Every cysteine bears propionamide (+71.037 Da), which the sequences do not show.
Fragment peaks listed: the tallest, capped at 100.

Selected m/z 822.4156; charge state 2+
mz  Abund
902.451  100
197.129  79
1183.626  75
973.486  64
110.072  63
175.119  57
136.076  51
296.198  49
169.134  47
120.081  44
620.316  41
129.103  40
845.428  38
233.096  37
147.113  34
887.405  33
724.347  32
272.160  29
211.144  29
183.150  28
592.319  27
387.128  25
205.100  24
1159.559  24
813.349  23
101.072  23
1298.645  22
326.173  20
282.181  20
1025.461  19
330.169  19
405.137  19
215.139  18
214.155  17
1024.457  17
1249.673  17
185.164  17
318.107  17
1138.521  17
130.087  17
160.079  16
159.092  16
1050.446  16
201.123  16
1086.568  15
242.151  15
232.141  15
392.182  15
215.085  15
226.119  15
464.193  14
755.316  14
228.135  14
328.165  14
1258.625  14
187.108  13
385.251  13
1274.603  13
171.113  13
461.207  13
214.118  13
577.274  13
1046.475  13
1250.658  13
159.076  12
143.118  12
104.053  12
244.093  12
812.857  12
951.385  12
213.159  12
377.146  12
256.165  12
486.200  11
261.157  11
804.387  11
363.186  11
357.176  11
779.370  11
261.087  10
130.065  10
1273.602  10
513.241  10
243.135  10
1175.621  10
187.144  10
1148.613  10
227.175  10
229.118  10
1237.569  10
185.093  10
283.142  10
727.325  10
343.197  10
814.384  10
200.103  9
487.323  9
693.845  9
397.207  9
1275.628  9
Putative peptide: MTIDPLAGPQPYQGR [0.99]
Modifications: none; Molecular formula: C72H114N20O22S; Calculated monoisotopic mass: 1642.8137 Da; Mass error: +1.8 ppm; Intensity explained: 36%; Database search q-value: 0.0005; Precursor neutral mass: 1642.817 Da; Residues whose order the peaks leave open: M1-T2, P9-Q10, P11-Q13
Ions assigned:
mz,ion
902.451,y8
1183.626,y11
973.486,y9
175.119,y1
136.076,immonium Y
620.316,y5
845.428,y7
233.096,b2
592.319,y11^2
205.100,a2
101.072,immonium Q
1298.645,y12
326.173,internal IDP
282.181,internal PLA
330.169,internal TID
1086.568,y10
242.151,internal LAG
232.141,y2
215.085,b2-18
226.119,internal AGP
328.165,b3-18
461.207,b4
104.053,immonium M
283.142,internal GPQ
397.207,internal DPLA

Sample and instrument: Cleaved with trypsin. The instrument used was Q Exactive.